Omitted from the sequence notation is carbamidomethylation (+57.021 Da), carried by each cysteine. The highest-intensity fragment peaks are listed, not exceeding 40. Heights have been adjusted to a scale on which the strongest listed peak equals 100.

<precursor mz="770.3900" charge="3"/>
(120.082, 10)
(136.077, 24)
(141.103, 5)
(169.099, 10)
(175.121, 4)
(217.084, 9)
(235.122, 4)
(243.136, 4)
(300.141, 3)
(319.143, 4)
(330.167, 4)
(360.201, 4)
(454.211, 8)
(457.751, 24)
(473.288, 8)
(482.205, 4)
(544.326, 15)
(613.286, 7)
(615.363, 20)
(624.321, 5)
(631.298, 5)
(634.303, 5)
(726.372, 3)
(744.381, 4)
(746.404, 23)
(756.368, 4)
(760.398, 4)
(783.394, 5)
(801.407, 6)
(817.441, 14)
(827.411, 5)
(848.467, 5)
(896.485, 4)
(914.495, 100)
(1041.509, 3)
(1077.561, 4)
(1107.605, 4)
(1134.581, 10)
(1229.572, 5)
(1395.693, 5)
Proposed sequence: SELETALGIGGFGYPAMAAINAR
Estimated confidence: 0.99
Alternatives: none found
Modified residues: none; Precursor error: -1.7 ppm; Matched intensity: 85%; Protein match: Protein disulfide-isomerase A6 (PDIA6, Q15084); Protein positions: 343-365; Precursor neutral mass: 2308.148 Da; Stretches of unproven order: S1-E2, E4-A6, G10-F12, N21-A22
Explained peaks: 175.121: y1; 360.201: y3; 473.288: y4; 544.326: y5; 615.363: y6; 746.404: y7; 817.441: y8; 457.751: y9++; 1077.561: y10; 1134.581: y11; 217.084: b2; 330.167: b3; 631.298: b6; 744.381: b7; 801.407: b8; 914.495: b9; 1395.693: b14; 613.286: b6-H2O; 726.372: b7-H2O; 896.485: b9-H2O; 141.103: PA-CO internal; 169.099: PA internal; 243.136: EL internal; 300.141: PAM internal; 319.143: GGFG internal; 120.082: imm F; 136.077: imm Y

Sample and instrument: The sample under study is from Homo sapiens. The fragmentation method was HCD.